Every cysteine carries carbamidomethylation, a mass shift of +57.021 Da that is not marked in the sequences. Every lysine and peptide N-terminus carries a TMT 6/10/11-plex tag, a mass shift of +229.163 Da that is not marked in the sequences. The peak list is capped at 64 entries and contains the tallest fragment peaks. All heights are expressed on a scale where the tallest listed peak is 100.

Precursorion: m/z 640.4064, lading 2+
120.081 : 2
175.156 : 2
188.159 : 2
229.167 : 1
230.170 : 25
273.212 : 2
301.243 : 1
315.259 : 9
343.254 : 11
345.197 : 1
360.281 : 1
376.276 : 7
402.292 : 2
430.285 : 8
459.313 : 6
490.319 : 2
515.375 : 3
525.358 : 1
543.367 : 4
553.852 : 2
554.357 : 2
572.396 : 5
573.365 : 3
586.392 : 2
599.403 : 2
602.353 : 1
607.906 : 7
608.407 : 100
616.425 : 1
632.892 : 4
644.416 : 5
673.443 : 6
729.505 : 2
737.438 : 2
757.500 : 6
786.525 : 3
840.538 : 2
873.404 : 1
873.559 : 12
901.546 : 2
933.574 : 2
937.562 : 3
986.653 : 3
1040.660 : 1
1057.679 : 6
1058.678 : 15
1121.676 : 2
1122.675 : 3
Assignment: ISITLM[+15.9949]K (prob. 99%)
Calculated mass: 1278.7987 Da | Precursor error: -0.3 ppm | Share of listed intensity explained: 75% | Cleavages seen: 6 of 6 | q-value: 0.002 | Observed mass: 1278.798 Da
Assignments: whole tag = 230.170 | a1 = 315.259 | b1 = 343.254 | y1 = 376.276 | a2 = 402.292 | b2 = 430.285 | y2-CH4SO = 459.313 | a3 = 515.375 | b3-H2O = 525.358 | b3 = 543.367 | y3-CH4SO = 572.396 | p-CH4SO 2+ = 608.407 | a4 = 616.425 | b4 = 644.416 | y4-CH4SO = 673.443 | a5 = 729.505 | y4 = 737.438 | b5 = 757.500 | y5-CH4SO = 786.525 | b6-CH4SO = 840.538 | y6-CH4SO = 873.559 | y6 = 937.562

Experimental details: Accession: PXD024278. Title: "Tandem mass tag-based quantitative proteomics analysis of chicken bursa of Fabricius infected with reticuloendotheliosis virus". Sample: Gallus gallus. Sample details: strain: specific-pathogen-free chicken; material: bursa of Fabricius; fraction: 5. Protease used: trypsin. MS instrument: Q Exactive Plus | fragmentation: HCD.